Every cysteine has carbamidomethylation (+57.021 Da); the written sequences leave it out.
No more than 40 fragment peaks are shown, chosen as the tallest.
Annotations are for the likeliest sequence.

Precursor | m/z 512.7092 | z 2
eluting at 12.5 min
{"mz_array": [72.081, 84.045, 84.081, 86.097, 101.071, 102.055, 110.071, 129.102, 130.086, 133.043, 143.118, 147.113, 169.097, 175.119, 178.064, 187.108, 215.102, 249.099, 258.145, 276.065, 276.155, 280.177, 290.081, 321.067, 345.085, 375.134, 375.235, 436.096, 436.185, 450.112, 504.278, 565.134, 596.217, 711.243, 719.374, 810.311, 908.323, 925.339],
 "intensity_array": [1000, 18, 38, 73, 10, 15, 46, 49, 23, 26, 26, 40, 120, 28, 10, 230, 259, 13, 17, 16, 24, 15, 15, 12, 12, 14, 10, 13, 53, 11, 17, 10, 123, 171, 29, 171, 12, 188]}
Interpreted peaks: 147.113 (y1) | 276.155 (y2) | 436.185 (y3) | 596.217 (y4) | 711.243 (y5) | 810.311 (y6) | 925.339 (y7) | 215.102 (b2) | 129.102 (y1-H2O) | 130.086 (y1-NH3) | 258.145 (y2-H2O) | 187.108 (a2) | 276.065 (int(DC)) | 290.081 (int(CE)) | 321.067 (int(CC)) | 375.134 (int(VDC)) | 436.096 (int(DCC)) | 450.112 (int(CCE)) | 565.134 (int(DCCE)) | 72.081 (imm V) | 84.045 (imm E-H2O) | 84.081 (imm K-NH3) | 102.055 (imm E) | 133.043 (imm C(cam))
Peptide: VDVDCCEK (almost certain, 99%)
Mods: only the fixed ones; Formula: C39H65N11O17S2; Precursor mass error: +3.6 ppm; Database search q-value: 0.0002; Taxon: Mus musculus; Measured neutral mass: 1023.404 Da; Residues the ladder does not order: none

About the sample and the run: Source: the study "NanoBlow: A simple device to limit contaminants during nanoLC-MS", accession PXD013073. Sample source (organism): Mus musculus. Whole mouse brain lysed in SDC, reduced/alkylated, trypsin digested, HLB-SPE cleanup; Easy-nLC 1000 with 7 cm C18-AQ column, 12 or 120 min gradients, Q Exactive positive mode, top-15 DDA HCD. Experimental condition: material: brain tryptic digest; dose: 500 ng peptide injected. Proteolysis: trypsin. How were the spectra acquired? On Q Exactive, using HCD.